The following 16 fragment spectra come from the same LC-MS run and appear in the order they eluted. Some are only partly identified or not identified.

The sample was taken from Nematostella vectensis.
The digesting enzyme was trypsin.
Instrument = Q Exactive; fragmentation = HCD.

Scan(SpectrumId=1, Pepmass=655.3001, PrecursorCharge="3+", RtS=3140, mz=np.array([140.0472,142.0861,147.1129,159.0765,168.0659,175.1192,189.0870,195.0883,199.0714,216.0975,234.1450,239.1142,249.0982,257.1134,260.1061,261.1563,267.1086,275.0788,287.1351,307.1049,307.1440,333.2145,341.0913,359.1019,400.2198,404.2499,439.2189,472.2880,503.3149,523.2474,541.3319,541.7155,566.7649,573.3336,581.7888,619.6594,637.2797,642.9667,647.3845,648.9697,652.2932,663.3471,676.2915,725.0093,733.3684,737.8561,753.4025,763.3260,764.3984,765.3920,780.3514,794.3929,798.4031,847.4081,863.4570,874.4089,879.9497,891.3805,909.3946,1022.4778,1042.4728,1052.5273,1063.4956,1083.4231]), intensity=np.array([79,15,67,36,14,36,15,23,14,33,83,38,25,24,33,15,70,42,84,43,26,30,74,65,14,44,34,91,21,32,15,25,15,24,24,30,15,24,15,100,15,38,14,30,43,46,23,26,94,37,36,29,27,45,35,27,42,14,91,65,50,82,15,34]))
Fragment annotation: 147.1129 y(1) +K; 234.1450 y(2) +S; 333.2145 y(3) +V; 404.2499 y(4) +A; 503.3149 y(5) +V; 663.3471 y(6) +C[+57.0215]; 764.3984 y(7) +T; 737.8561 y(14)(2+); 794.3929 y(15)(2+) +L; 874.4089 y(16)(2+) +C[+57.0215]; 909.3946 b(17)(2+); 199.0714 b(2)-H2O; 359.1019 b(3)-H2O; 1083.4231 b(10)-H2O; 189.0870 a(2)
Ranking:
- Q[+0.9840]SC[+57.0215]LSGHTDNVTC[+57.0215]VAVSK, probability 0.80
- QSC[+57.0215]LSGHTDNVTC[+57.0215]VAVSK as its M+1 isotope, probability 0.05
The extra dalton could be deamidation or an isotope peak.
Organism: Nematostella vectensis

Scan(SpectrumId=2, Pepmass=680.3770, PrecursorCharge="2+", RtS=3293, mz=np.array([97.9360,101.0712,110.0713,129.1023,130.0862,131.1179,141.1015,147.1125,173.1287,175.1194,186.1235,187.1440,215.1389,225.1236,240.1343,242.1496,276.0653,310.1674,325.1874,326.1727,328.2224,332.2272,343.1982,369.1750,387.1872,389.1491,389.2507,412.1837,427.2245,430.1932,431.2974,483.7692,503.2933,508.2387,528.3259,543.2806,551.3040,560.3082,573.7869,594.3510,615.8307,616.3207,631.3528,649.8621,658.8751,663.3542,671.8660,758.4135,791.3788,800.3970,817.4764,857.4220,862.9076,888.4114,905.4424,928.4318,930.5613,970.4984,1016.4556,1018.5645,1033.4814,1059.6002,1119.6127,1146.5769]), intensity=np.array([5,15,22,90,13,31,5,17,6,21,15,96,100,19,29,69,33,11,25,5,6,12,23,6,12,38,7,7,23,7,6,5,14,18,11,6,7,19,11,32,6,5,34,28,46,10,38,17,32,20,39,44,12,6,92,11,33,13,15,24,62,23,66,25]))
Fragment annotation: 147.1125 y(1) +K; 332.2272 y(3) +GK; 431.2974 y(4) +V; 817.4764 y(8); 930.5613 y(9) +L; 1059.6002 y(10) +E; 594.3510 y(11)(2+) +K; 430.1932 b(3) +[+43.0058]-EKE; 543.2806 b(4) +L; 129.1023 y(1)-H2O; 130.0862 y(1)-NH3; 412.1837 b(3)-H2O; 671.8660 precursor-NH3(2+)
Ranking:
- [+43.0058]-EKELGSLEVGKK, probability 0.30

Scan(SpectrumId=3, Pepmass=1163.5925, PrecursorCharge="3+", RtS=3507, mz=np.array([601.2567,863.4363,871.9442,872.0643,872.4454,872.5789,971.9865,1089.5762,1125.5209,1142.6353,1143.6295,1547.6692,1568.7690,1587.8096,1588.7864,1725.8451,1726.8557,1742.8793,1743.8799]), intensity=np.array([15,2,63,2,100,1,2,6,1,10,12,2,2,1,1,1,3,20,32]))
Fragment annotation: none made
Ranking: unassigned

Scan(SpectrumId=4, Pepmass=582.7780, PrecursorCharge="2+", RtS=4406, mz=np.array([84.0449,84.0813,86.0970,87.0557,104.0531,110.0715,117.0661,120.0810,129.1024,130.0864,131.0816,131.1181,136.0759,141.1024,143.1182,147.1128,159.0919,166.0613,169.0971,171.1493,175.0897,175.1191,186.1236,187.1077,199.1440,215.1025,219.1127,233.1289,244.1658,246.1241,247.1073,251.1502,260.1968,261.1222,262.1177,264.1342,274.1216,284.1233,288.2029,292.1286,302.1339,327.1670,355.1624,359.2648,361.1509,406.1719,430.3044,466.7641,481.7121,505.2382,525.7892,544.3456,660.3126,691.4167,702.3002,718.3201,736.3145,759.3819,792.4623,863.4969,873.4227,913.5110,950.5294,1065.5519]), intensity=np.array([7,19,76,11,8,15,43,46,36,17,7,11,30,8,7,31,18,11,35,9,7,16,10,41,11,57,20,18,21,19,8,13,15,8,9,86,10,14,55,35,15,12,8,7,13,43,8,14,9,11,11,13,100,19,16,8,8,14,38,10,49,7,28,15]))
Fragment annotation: 175.1191 y(1) +R; 288.2029 y(2) +L; 660.3126 y(5) +PC[+57.0215]D; 759.3819 y(6) +V; 873.4227 y(7) +N; 292.1286 b(2) +[+57.0215]-SF; 406.1719 b(3) +N; 505.2382 b(4) +V; 274.1216 b(2)-H2O; 117.0661 a(1); 264.1342 a(2); 262.1177 internal-FN; 86.0970 imm L/I; 87.0557 imm N; 120.0810 imm F
Ranking:
- [+57.0215]-SFNVPC[+57.0215]DLR, probability 0.65

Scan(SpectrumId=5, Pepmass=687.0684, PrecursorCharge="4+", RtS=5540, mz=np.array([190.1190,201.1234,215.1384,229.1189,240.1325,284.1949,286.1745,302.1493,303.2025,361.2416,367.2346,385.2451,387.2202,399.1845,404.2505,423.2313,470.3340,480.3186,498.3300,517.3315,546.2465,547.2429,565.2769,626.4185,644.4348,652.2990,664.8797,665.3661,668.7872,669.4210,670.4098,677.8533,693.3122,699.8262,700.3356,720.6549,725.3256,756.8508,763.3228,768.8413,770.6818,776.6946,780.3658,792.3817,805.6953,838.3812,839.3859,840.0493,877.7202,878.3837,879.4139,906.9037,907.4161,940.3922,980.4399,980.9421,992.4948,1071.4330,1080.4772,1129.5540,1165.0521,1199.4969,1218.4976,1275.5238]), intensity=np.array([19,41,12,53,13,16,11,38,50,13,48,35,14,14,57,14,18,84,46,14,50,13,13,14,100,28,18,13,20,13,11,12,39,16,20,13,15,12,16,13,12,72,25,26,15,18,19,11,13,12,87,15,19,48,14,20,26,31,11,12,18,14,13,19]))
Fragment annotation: 546.2465 y(4); 693.3122 y(5) +F; 792.3817 y(6) +V; 879.4139 y(7) +S; 992.4948 y(8) +L; 1129.5540 y(9) +H; 565.2769 y(9)(2+); 699.8262 y(12)(2+) +PGD; 756.8508 y(13)(2+) +N; 838.3812 y(14)(2+) +Y; 906.9037 y(15)(2+) +H; 980.4399 y(16)(2+) +F; 1080.4772 y(18)(2+) +AE; 720.6549 y(18)(3+); 776.6946 y(20)(3+) +PA; 805.6953 y(21)(3+) +S; 839.3859 y(22)(3+) +T; 877.7202 y(23)(3+) +D; 229.1189 b(2) +LD; 399.1845 b(4)-H2O; 201.1234 a(2); 240.1325 internal-PAA; 980.9421 y(16)(2+) iso1
Ranking:
- LDTSPAAEFHYNPGDHLSVFPC[+57.0215]NR as its M+1 isotope, probability 0.99
Elemental formula: C121H174N34O38S; Matched intensity: 38%; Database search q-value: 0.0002; Organism: Nematostella vectensis

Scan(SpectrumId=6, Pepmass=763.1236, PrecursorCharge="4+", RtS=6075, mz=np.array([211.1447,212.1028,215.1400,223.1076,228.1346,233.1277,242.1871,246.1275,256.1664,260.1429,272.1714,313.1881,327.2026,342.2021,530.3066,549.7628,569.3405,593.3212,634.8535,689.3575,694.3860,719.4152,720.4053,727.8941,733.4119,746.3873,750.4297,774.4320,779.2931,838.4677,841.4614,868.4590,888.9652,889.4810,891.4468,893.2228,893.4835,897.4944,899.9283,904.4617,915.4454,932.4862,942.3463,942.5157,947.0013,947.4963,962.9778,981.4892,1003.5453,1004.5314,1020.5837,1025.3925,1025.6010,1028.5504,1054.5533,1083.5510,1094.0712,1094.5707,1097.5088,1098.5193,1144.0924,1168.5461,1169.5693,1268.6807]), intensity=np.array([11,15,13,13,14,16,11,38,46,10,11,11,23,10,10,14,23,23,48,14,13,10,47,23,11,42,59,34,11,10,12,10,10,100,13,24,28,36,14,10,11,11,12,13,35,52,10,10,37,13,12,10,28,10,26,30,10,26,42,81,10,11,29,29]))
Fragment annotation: 750.4297 y(7); 897.4944 y(8) +F; 1025.6010 y(9) +K; 889.4810 y(16)(2+); 593.3212 y(16)(3+); 947.0013 y(17)(2+) +D; 1003.5453 y(18)(2+) +L; 779.2931 b(7); 942.3463 b(8) +Y; 733.4119 y(7)-NH3; 1025.3925 b(9)-H2O; 313.1881 internal-LAQ; 947.4963 y(17)(2+) iso1
Ranking:
- NSDGQYNYTLDPNIEEAVKFPGLAQHK as its M+1 isotope, probability 0.90
Elemental formula: C135H202N36O45; Matched intensity: 29%; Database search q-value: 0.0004; Organism: Nematostella vectensis

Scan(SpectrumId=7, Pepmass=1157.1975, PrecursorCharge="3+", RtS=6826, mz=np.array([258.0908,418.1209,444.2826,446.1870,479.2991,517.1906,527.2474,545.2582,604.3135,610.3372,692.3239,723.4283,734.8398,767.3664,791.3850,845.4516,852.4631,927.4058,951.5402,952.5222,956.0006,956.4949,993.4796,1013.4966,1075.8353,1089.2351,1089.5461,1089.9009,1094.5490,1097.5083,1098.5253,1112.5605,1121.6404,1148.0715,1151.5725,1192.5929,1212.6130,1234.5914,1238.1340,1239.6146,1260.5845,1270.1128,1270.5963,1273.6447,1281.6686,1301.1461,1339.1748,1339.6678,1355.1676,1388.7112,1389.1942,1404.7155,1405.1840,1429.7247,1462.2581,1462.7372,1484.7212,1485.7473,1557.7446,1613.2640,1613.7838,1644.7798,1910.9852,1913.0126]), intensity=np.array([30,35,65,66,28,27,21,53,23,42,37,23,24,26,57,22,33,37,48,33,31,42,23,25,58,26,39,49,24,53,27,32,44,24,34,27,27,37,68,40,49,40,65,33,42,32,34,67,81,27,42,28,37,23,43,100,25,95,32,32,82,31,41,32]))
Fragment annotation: 444.2826 y(4); 604.3135 y(5) +C[+57.0215]; 767.3664 y(6) +Y; 927.4058 y(7) +C[+57.0215]; 1097.5083 y(9) +GI; 1260.5845 y(10) +Y; 1644.7798 y(14); 1112.5605 y(20)(2+); 1148.0715 y(21)(2+) +A; 1212.6130 y(22)(2+) +E; 1270.1128 y(23)(2+) +D; 1355.1676 y(25)(2+) +GI; 1404.7155 y(26)(2+) +V; 1484.7212 y(27)(2+) +C[+57.0215]; 1613.2640 y(29)(2+) +PC[+57.0215]; 1075.8353 y(29)(3+); 418.1209 internal-PC[+57.0215]C[+57.0215]; 517.1906 internal-PC[+57.0215]C[+57.0215]V
Ranking:
- NEPC[+57.0215]C[+57.0215]VGIDEAGRGPVLGPMVYGIC[+57.0215]YC[+57.0215]PLSK as its M+1 isotope, probability 0.65
- N[+0.9840]EPC[+57.0215]C[+57.0215]VGIDEAGRGPVLGPMVYGIC[+57.0215]YC[+57.0215]PLSK, probability 0.35
The extra dalton could be deamidation or an isotope peak.
Organism: Nematostella vectensis

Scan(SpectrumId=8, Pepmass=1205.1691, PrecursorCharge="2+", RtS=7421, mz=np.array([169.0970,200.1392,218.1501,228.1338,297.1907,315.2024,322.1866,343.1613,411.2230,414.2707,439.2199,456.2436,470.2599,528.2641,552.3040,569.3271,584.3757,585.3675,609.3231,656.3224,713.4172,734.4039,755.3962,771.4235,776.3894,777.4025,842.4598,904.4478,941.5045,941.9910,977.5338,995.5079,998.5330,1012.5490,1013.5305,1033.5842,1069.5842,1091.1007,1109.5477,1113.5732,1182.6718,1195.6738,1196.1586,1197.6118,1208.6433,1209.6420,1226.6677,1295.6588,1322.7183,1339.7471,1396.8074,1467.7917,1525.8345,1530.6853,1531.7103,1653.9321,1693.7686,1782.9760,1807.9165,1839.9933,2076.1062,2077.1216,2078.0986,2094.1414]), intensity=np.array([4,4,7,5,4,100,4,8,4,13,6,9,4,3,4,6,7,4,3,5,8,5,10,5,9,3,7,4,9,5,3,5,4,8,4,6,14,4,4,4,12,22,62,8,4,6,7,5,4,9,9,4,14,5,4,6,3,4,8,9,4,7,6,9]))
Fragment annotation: none made
Ranking: no reliable match

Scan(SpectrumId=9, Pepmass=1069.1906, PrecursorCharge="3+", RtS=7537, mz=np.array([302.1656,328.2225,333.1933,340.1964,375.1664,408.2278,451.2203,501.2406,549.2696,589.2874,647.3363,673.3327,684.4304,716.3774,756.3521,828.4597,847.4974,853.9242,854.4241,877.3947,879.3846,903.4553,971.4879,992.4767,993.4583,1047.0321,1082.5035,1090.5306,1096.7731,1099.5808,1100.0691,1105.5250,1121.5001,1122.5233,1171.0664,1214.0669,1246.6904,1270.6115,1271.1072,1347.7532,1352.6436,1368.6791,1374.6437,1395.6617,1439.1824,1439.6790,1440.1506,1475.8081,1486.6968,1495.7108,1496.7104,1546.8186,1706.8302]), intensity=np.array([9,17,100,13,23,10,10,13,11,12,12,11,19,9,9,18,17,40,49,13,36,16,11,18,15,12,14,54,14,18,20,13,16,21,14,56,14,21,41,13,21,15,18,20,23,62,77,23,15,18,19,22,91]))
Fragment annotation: 333.1933 y(2) +WK; 549.2696 y(4) +TD; 879.3846 y(7) +TND; 992.4767 y(8) +I; 1121.5001 y(9) +E; 1706.8302 y(14); 853.9242 y(14)(2+); 903.4553 y(15)(2+) +V; 1090.5306 y(18)(2+) +PNY; 1214.0669 y(20)(2+) +SC[+57.0215]; 1270.6115 y(21)(2+) +L; 1395.6617 y(23)(2+) +SY; 1439.1824 y(24)(2+) +S; 1495.7108 y(25)(2+) +L; 328.2225 b(3) +TLL; 1486.6968 y(25)-H2O(2+); 647.3363 b(6)-H2O; 340.1964 internal-PNK; 375.1664 internal-PNY; 451.2203 internal-LSSY; 854.4241 y(14)(2+) iso1; 1271.1072 y(21)(2+) iso1; 1439.6790 y(24)(2+) iso1
Ranking:
- TLLSSYLSC[+57.0215]PNYVPNKFVEITNDTDWK as its M+1 isotope, probability 0.99
Elemental formula: C145H218N34O46S; Matched intensity: 60%; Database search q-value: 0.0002; Organism: Nematostella vectensis

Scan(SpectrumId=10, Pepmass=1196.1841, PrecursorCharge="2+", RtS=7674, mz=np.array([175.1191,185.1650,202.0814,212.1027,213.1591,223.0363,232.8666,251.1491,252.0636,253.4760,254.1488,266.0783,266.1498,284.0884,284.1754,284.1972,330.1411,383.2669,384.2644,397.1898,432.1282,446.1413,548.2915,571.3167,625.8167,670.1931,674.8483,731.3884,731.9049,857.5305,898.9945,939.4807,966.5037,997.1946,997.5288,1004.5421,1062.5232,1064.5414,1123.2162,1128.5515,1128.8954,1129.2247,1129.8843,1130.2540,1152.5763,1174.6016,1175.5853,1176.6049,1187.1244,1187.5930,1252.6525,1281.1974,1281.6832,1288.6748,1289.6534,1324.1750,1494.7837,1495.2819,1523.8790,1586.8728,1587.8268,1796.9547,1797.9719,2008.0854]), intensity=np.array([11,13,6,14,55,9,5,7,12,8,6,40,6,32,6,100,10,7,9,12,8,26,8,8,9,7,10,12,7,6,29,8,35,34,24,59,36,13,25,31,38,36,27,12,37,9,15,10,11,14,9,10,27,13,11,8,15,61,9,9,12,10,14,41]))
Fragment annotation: 284.1754 y(2) +HK; 548.2915 y(4) +TY; 1062.5232 y(9); 1175.5853 y(10) +I; 1288.6748 y(11) +I; 1586.8728 y(15); 1796.9547 y(17) +PL; 898.9945 y(17)(2+); 2008.0854 y(19) +PN; 1004.5421 y(19)(2+); 213.1591 b(2) +VI; 284.1972 b(3) +A; 383.2669 b(4) +V; 185.1650 a(2); 1797.9719 y(17) iso1
Ranking:
- VIAVPNPLGGALIIGQESITYHK as its M+1 isotope, probability 0.90
Elemental formula: C110H180N28O31; Matched intensity: 34%; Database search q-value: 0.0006; Organism: Nematostella vectensis

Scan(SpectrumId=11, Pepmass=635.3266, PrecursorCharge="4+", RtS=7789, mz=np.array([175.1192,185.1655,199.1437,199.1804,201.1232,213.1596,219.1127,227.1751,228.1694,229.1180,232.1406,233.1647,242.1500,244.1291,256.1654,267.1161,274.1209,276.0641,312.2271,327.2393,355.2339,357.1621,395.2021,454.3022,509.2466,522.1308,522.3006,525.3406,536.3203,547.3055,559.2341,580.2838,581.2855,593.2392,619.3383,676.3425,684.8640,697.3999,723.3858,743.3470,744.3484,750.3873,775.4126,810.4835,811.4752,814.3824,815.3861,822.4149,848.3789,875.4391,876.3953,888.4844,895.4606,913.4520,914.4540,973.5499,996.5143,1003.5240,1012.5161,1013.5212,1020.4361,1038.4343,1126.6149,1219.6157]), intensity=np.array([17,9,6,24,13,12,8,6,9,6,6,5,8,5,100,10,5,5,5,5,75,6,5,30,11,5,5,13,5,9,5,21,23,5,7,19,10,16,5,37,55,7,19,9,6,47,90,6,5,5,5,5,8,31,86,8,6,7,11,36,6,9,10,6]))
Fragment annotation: 697.3999 y(6); 810.4835 y(7) +L; 973.5499 y(8) +Y; 1219.6157 y(10) +DM; 227.1751 b(2) +LL; 199.1804 a(2)
Ranking:
- LLDDLKDNFMLDMYLAQHITK as its M+1 isotope, probability 0.75

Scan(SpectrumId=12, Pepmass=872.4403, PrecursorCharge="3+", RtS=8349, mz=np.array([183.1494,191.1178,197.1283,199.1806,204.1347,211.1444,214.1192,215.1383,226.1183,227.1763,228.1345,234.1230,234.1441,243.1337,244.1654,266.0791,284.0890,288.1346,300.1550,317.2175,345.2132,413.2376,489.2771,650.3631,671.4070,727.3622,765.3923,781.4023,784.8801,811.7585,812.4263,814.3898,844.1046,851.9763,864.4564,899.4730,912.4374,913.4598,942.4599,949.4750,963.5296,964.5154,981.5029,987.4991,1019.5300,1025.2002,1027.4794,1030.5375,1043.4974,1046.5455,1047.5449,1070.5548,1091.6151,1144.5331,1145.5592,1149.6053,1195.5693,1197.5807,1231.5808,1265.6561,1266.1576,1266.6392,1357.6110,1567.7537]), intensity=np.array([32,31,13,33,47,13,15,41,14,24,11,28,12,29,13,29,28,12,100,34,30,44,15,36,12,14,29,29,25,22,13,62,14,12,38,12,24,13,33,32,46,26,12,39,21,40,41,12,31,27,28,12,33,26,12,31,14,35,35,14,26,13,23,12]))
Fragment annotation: 204.1347 y(2) +GK; 317.2175 y(3) +I; 781.4023 y(7); 912.4374 y(8) +M; 1027.4794 y(9) +D; 1197.5807 y(11) +GL; 1357.6110 y(12) +C[+57.0215]; 1567.7537 y(14) +PL; 899.4730 b(8); 1046.5455 b(9) +F; 226.1183 b(2)-H2O; 1047.5449 b(9) iso1
Ranking:
- DKIDTLVNFPLC[+57.0215]GLDMSDYVIGK as its M+2 isotope, probability 0.90
Elemental formula: C116H185N27O37S2; Matched intensity: 19%; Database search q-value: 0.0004; Organism: Nematostella vectensis

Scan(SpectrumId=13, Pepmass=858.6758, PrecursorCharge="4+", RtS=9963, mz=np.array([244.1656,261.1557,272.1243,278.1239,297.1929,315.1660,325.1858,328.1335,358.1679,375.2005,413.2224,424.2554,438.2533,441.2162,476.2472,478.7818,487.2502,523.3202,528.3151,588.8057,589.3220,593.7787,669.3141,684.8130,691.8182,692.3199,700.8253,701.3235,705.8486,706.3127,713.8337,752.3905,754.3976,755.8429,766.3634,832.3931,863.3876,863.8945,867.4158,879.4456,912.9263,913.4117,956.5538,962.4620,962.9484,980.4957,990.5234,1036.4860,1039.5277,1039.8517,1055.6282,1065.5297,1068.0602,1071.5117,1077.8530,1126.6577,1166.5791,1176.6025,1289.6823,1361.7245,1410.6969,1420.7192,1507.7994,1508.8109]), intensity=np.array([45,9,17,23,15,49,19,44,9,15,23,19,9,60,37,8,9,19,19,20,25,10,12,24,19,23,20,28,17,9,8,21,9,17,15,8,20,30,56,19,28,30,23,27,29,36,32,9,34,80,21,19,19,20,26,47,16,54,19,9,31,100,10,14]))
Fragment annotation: 244.1656 y(2) +PK; 487.2502 y(4) +EN; 438.2533 y(7)(2+) +FLK; 990.5234 y(8) +D; 1176.6025 y(9) +W; 588.8057 y(9)(2+); 1289.6823 y(10) +I; 1507.7994 y(12) +FA; 754.3976 y(12)(2+); 1039.5277 y(26)(3+); 1077.8530 y(27)(3+) +D; 315.1660 b(3) +AKD; 669.3141 b(6) +PQE; 684.8130 b(12)(2+); 863.3876 b(15)(2+) +VEE; 912.9263 b(16)(2+) +V; 962.4620 b(17)(2+) +V; 1071.5117 b(19)(2+) +FA; 863.8945 b(15)(2+) iso1; 1508.8109 y(12) iso1
Ranking:
- AKDPQESEFHQAVEEVVFAIWDFLKENPK as its M+1 isotope, probability 0.70

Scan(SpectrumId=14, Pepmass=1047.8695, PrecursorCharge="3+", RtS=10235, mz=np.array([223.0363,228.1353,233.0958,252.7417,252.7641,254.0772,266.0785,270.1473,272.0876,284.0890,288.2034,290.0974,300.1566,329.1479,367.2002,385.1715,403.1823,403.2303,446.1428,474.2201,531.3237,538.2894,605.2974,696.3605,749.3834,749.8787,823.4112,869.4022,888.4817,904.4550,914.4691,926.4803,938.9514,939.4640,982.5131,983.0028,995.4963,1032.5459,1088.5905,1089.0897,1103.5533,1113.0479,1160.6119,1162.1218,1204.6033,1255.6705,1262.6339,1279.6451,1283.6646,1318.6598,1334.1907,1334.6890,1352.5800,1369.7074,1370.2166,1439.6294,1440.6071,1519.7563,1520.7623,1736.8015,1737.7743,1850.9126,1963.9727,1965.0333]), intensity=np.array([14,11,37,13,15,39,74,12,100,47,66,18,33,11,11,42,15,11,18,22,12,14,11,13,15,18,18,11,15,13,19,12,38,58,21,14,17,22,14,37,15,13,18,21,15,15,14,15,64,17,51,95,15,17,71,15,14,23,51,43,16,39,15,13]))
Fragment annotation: 288.2034 y(2) +LR; 403.2303 y(3) +D; 531.3237 y(4) +K; 1160.6119 y(9); 1318.6598 y(11) +AS; 1519.7563 y(13) +NS; 1850.9126 y(16) +FAI; 982.5131 y(17)(2+) +L; 1088.5905 y(19)(2+) +LV; 1162.1218 y(20)(2+) +F; 1283.6646 y(23)(2+) +GDA; 1334.1907 y(24)(2+) +T; 290.0974 b(3) +DSS; 403.1823 b(4) +L; 474.2201 b(5) +A; 272.0876 b(3)-H2O; 385.1715 b(4)-H2O; 1963.9727 b(20)-NH3; 1089.0897 y(19)(2+) iso1; 1334.6890 y(24)(2+) iso1; 1520.7623 y(13) iso1
Ranking:
- DSSLATGDAFLVLFAINSASSWNELKDLR as its M+1 isotope, probability 0.99
Elemental formula: C140H218N36O46; Matched intensity: 45%; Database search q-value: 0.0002

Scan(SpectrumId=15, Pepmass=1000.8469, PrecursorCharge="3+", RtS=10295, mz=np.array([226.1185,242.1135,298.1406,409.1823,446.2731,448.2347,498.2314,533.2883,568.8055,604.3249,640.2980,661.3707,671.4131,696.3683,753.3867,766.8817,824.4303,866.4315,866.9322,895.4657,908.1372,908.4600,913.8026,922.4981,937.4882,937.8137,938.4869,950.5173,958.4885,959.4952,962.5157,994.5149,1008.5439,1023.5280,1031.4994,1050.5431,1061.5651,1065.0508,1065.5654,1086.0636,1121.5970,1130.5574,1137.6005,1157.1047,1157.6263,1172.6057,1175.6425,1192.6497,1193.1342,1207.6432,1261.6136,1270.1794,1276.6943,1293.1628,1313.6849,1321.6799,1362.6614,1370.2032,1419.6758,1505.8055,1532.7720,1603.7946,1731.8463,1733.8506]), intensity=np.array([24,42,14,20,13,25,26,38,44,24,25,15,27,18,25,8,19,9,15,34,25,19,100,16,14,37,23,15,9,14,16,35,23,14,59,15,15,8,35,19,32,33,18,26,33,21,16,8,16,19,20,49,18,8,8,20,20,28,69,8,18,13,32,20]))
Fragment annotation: 446.2731 y(4); 696.3683 y(6) +SY; 1031.4994 y(9) +GFM; 1130.5574 y(10) +V; 1261.6136 y(11) +M; 1362.6614 y(12) +T; 1419.6758 y(13) +G; 1532.7720 y(14) +L; 766.8817 y(14)(2+); 1603.7946 y(15) +A; 1731.8463 y(17) +GA; 866.4315 y(17)(2+); 958.4885 y(19)(2+) +AI; 1050.5431 y(21)(2+) +IA; 1086.0636 y(22)(2+) +A; 1121.5970 y(23)(2+) +A; 1157.1047 y(24)(2+) +A; 1192.6497 y(25)(2+) +A; 1293.1628 y(28)(2+) +GGS; 1321.6799 y(29)(2+) +G; 1370.2032 y(30)(2+) +P; 913.8026 y(30)(3+); 937.4882 y(31)(3+) +A; 242.1135 b(3)-H2O; 994.5149 precursor-NH3(3+); 226.1185 internal-APG; 866.9322 y(17)(2+) iso1
Ranking:
- TSAPGGGSAAAAIAAIGAALGTMVGFMSYGNKK as its M+2 isotope, probability 0.99
Elemental formula: C130H212N36O41S2; Matched intensity: 46%; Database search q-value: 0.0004; Organism: Nematostella vectensis

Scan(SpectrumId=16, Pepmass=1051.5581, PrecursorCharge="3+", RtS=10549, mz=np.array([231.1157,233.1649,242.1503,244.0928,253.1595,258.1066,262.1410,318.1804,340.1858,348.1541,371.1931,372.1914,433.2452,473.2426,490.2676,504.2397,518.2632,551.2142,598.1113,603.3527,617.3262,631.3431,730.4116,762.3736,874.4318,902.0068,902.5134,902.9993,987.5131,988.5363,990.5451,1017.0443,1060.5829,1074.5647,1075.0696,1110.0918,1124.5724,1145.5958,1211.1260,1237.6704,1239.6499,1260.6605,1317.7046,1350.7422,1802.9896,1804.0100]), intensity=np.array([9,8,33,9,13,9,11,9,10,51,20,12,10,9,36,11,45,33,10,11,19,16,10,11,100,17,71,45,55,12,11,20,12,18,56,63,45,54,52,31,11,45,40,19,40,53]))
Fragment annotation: 262.1410 y(2) +DK; 551.2142 y(4) +C[+57.0215]E; 874.4318 y(7) +PLL; 987.5131 y(8) +L; 1124.5724 y(9) +H; 1237.6704 y(10) +L; 1350.7422 y(11) +L; 1802.9896 y(15); 902.0068 y(15)(2+); 1017.0443 y(17)(2+) +TE; 1074.5647 y(18)(2+) +D; 1110.0918 y(19)(2+) +A; 1145.5958 y(20)(2+) +A; 1211.1260 y(21)(2+) +M; 1260.6605 y(22)(2+) +V; 242.1503 b(3) +GIA; 371.1931 b(4) +E; 518.2632 b(5) +F; 631.3431 b(6) +I; 730.4116 b(7) +V; 490.2676 a(5); 603.3527 a(6); 231.1157 internal-VM; 258.1066 internal-AAD; 340.1858 internal-EPL; 348.1541 internal-AEF; 902.5134 y(15)(2+) iso1; 1075.0696 y(18)(2+) iso1
Ranking:
- GIAEFIVMAADTEPLEILLHLPLLC[+57.0215]EDK as its M+2 isotope, probability 0.99
Elemental formula: C143H232N32O43S2; Matched intensity: 76%; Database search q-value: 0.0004; Organism: Nematostella vectensis